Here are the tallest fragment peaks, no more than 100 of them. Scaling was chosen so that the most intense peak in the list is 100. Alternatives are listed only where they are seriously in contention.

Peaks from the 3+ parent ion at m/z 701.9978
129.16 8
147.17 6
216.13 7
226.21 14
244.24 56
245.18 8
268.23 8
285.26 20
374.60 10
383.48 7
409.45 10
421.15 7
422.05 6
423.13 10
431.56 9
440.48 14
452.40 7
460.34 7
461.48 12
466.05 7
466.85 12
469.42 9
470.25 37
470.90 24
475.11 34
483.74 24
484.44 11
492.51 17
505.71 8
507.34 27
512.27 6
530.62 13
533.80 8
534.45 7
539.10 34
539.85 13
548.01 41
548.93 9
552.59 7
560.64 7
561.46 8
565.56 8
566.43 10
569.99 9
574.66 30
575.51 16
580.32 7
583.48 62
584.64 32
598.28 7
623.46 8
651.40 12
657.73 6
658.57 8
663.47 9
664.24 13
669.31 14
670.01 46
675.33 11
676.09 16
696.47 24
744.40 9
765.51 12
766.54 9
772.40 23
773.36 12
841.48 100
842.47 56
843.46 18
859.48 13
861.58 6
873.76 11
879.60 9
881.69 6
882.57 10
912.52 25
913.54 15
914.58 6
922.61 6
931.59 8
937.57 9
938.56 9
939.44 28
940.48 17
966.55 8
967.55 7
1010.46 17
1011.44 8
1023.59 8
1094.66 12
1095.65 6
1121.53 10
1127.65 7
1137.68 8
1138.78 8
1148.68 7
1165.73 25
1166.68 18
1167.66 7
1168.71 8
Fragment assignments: 147.17 is y1 +K, 244.24 is y2 +P, 460.34 is y4 +SE, 939.44 is y8, 470.25 is y8(2+), 1010.46 is y9 +A, 505.71 is y9(2+), 569.99 is y10(2+) +Q, 285.26 is b2 +RK, 580.32 is b5 +PPT, 651.40 is b6 +A, 765.51 is b7 +N, 879.60 is b8 +N, 440.48 is b8(2+), 966.55 is b9 +S, 483.74 is b9(2+), 1094.66 is b10 +Q, 548.01 is b10(2+), 1165.73 is b11 +A, 583.48 is b11(2+), 675.33 is b13(2+) +PS, 226.21 is y2-H2O, 744.40 is y7-H3PO4, 841.48 is y8-H3PO4, 912.52 is y9-H3PO4, 1121.53 is y10-NH3, 1127.65 is y11-H3PO4, 268.23 is b2-NH3, 475.11 is b9-H2O(2+), 539.10 is b10-H2O(2+), 1148.68 is b11-NH3, 129.16 is a1 or y1-H2O, 913.54 is y9-H3PO4 iso1, 940.48 is y8 iso1, 1011.44 is y9 iso1, 1095.65 is b10 iso1, 1166.68 is b11 iso1
Proposed peptides:
- RKPPTANNSQAPST(ph)NSEPK (tentative, 55%)
- RKPPTANNSQAPS(ph)TNSEPK (speculative, 25%)
- RKPPTANNSQAPSTNS(ph)EPK (speculative, 15%)
Organism: Homo sapiens

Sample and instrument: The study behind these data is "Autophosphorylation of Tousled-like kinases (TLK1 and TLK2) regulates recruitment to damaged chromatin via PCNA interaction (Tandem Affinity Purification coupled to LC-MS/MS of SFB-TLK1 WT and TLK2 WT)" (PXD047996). Material from Homo sapiens was analysed. Sample details: strain: HEK293T; material: cell lysate, soluble fraction; genotype: overexpression of SFB-tagged TLK1 wild type; treatment: bait SFB-TLK1; time: 24 hours after transfection; medium: DMEM with 10% fetal bovine serum; extract: tandem affinity purification (streptavidin, S-protein). The peptides were measured on Orbitrap Fusion. Expect fragment mass errors of up to 0.5 m/z.